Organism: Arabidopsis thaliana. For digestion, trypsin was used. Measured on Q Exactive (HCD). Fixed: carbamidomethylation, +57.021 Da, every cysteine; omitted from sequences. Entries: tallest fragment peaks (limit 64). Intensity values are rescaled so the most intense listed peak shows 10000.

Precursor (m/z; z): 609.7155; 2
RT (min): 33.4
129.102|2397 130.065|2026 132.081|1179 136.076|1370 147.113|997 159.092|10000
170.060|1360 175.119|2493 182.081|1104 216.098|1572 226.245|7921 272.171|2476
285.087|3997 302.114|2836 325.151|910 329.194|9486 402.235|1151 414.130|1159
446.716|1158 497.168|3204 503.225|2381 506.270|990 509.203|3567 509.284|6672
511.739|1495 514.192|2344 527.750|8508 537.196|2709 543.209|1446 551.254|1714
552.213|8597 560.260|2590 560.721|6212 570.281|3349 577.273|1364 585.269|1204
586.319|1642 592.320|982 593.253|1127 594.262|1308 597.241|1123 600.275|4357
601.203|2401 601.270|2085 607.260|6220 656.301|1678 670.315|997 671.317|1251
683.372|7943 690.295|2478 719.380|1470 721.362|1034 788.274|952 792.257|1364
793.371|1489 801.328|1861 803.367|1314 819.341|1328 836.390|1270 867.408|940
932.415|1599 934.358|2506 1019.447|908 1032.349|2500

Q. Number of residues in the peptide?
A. 9 amino acid residues.

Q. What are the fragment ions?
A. y(1) +R = 175.119; y(3) +PG = 329.194; y(5) +PT[Phospho] = 607.260; y(6) +T[Phospho] = 788.274; y(8) +DE = 1032.349; b(2) +WD = 302.114; y(5)-H3PO4 = 509.284; y(6)-H3PO4 = 690.295; y(7)-H3PO4 = 819.341; b(4)-H3PO4 = 514.192; b(6)-H3PO4 = 792.257; precursor-H3PO4^2 = 560.721; precursor-NH3^2 = 601.203; imm. W = 159.092

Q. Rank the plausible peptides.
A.
#1 WDET[Phospho]PT[Phospho]PGR: 0.99